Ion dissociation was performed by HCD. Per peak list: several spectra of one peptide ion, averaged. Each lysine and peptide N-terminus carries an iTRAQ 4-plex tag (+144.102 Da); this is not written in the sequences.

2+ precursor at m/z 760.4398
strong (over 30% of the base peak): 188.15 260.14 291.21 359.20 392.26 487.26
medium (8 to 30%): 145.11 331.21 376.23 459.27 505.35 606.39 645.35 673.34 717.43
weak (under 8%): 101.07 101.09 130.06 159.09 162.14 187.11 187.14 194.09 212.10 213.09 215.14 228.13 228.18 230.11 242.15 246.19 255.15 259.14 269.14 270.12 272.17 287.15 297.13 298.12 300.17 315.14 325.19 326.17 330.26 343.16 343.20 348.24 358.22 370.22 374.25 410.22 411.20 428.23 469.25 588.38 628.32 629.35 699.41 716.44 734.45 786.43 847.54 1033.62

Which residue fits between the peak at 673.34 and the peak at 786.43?
The match is leucine or isoleucine (L/I): gap 113.09, residue mass 113.08.

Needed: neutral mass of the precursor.
1518.865 Da [(m/z − 1.00728) × 2].

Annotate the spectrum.
291.21,y1
392.26,y2
505.35,y3
606.39,y4
734.45,y5
847.54,y6
1033.62,y7
260.14,b1
359.20,b2
487.26,b3
673.34,b4
786.43,b5
374.25,y2-H2O
588.38,y4-H2O
716.44,y5-H2O
717.43,y5-NH3
469.25,b3-H2O
331.21,a2
459.27,a3
645.35,a4
187.14,TI-CO internal
212.10,QT-H2O internal
215.14,TI internal
228.13,VQ internal
230.11,QT internal
242.15,LQ internal
272.17,WL-CO internal
287.15,QW-CO internal
300.17,WL internal
315.14,QW internal
325.19,LQT-H2O internal
343.20,LQT internal
428.23,QWL internal
101.07,immonium Q
159.09,immonium W
145.11,cleaved tag

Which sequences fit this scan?
DVQWLQTITK (very high)